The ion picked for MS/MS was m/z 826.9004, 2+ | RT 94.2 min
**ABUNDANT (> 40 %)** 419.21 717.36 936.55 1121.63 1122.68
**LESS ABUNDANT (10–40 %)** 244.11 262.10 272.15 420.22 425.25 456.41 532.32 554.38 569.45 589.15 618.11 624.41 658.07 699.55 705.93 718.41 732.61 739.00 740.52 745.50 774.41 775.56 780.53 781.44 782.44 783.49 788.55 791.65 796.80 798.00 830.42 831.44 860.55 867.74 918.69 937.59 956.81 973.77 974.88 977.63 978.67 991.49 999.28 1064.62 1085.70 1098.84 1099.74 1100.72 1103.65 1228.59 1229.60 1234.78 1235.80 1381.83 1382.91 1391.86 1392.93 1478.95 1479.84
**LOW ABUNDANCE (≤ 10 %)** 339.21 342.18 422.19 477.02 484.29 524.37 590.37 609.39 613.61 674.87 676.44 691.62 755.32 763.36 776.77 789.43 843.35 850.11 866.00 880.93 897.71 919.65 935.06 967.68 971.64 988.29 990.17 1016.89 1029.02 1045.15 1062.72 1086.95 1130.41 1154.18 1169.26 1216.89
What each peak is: 262.10: y2 | 425.25: y3 | 554.38: y4 | 717.36: y5 | 830.42: y6 | 977.63: y7 | 1064.62: y8 | 1121.63: y9 | 1234.78: y10 | 618.11: y10++ | 1381.83: y11 | 691.62: y11++ | 272.15: b2 | 419.21: b3 | 532.32: b4 | 676.44: b6 | 936.55: b8 | 1099.74: b9 | 1228.59: b10 | 1391.86: b11 | 1478.95: b12 | 1216.89: y10-H2O | 244.11: a2 | 420.22: b3 iso1 | 718.41: y5 iso1 | 831.44: y6 iso1 | 937.59: b8 iso1 | 978.67: y7 iso1 | 1100.72: b9 iso1 | 1122.68: y9 iso1 | 1382.91: y11 iso1 | 1392.93: b11 iso1 | 1479.84: b12 iso1
ID: (+57.02)-DVFLGSFLYEYSR [85%]; something else [15%]
Chemical formula: C78H109N17O23
Calculated monoisotopic mass: 1651.7882 Da
Precursor mass error: -1.2 ppm
Backbone bonds with an ion: 11 of 12
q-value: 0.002
Measured neutral mass: 1651.786 Da
Order taken from the database: D1-V2

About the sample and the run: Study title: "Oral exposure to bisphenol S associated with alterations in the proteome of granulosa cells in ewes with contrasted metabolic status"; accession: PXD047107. The analysed material came from Ovis aries. The proteins were cleaved with trypsin. Analysis was carried out on LTQ Orbitrap Velos. The fragment scans are low resolution (about ±0.5 m/z).